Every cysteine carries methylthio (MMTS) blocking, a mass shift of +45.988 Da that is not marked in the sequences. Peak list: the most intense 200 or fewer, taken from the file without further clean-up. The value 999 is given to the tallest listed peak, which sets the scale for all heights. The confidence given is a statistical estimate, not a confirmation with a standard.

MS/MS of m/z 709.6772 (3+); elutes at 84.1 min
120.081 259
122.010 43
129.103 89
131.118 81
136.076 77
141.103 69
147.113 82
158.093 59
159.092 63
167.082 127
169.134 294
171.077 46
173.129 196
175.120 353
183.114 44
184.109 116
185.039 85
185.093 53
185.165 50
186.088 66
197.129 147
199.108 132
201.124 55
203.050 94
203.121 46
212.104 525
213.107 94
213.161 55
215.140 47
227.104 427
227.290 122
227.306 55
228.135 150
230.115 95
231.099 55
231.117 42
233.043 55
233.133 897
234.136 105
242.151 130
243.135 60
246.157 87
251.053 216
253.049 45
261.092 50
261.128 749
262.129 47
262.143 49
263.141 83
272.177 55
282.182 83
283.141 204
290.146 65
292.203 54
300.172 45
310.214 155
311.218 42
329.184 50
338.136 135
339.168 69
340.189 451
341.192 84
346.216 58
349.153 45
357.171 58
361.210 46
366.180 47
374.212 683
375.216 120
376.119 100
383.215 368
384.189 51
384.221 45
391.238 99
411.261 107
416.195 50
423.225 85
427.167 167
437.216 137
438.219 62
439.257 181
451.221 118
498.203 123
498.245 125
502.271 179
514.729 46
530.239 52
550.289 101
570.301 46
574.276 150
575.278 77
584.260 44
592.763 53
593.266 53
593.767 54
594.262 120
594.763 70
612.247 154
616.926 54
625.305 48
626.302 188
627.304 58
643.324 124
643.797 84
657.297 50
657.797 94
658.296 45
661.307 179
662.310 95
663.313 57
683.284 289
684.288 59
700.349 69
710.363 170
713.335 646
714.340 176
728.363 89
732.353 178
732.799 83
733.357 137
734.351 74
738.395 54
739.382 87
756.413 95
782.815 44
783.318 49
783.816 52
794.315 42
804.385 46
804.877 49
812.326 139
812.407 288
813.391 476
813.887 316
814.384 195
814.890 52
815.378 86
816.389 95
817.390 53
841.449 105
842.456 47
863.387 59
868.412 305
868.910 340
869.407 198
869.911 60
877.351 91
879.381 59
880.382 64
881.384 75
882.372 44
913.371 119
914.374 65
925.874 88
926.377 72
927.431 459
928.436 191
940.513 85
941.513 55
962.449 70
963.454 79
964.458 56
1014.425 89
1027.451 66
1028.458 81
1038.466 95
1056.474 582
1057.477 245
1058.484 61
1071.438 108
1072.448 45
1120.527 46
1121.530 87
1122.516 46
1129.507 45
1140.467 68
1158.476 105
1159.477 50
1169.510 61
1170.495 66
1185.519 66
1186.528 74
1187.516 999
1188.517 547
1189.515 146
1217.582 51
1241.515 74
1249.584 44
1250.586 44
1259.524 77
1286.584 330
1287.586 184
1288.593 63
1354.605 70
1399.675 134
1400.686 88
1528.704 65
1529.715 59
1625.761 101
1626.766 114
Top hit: M[Oxidation]LLQPELVMEDVSQDHAR (0.99)
Formula: C89H147N25O31S2 | Intensity explained: 57% | Backbone bonds with an ion: 16 of 17
Peak identities:
- y1+, 175.120
- y2+, 246.157
- y3+, 383.215
- y4+, 498.245
- y5+, 626.302
- y6+, 713.335
- y6++, 357.171
- y7+, 812.407
- y8+, 927.431
- y9+, 1056.474
- y10+, 1187.516
- y10++, 594.262
- y11+, 1286.584
- y11++, 643.797
- y12+, 1399.675
- y13+, 1528.704
- y14+, 1625.761
- y14++, 813.391
- b2+, 261.128
- b3+, 374.212
- b4+, 502.271
- b6+, 728.363
- b7+, 841.449
- b8+, 940.513
- y1-NH3+, 158.093
- y9-H2O+, 1038.466
- y10-H2O+, 1169.510
- y10-NH3+, 1170.495
- y14-H2O++, 804.385
- y14-NH3++, 804.877
- y15-H2O++, 868.412
- b2-CH4SO+, 197.129
- b3-CH4SO+, 310.214
- a2+, 233.133
- a3+, 346.216
- internal LV-CO, 185.165
- internal PE-CO, 199.108
- internal VM-CO, 203.121
- internal LV, 213.161
- internal EL-CO, 215.140
- internal PE, 227.104
- internal VM, 231.117
- internal LQ, 242.151
- internal EL, 243.135
- internal ME, 261.092
- internal PEL, 340.189
- internal MED, 376.119
- internal PELV, 439.257
- internal PELVM, 570.301
- a2+ isotope, 234.136
- b2+ isotope, 262.129
- b3-CH4SO+ isotope, 311.218
- internal PEL isotope, 341.192
- b3+ isotope, 375.216
- y3+ isotope, 384.221
- y10++ isotope, 594.763
- y5+ isotope, 627.304
- y6+ isotope, 714.340
- y14++ isotope, 813.887
- y14++ 2nd isotope, 814.384
- y14++ 3rd isotope, 814.890
- b7+ isotope, 842.456
- y15-H2O++ isotope, 868.910
- y15-H2O++ 2nd isotope, 869.407
- y15-H2O++ 3rd isotope, 869.911
- y8+ isotope, 928.436
- b8+ isotope, 941.513
- y9+ isotope, 1057.477
- y9+ 2nd isotope, 1058.484
- y10+ isotope, 1188.517
- y10+ 2nd isotope, 1189.515
- y11+ isotope, 1287.586
- y11+ 2nd isotope, 1288.593
- y12+ isotope, 1400.686
- y13+ isotope, 1529.715
- y14+ isotope, 1626.766

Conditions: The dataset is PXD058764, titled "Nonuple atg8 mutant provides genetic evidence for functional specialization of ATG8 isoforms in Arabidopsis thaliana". The sample was sourced from Arabidopsis thaliana. The study tests whether the nine ATG8 isoforms of Arabidopsis thaliana have specialised functions, using a nonuple atg8 mutant complemented with single isoforms. Proximity labelling proteomics (TurboID fused to ATG8A or ATG8H, with TurboID alone as control) in seedlings under nitrogen starvation or control medium identifies isoform-specific interactors. Experimental condition: strain: Col-0; material: seedlings, 7-day-old; extract: streptavidin pull-down of biotinylated proteins, on-bead trypsin digest. Enzyme used for proteolysis: trypsin. Measured on Orbitrap Exploris 480 (HCD).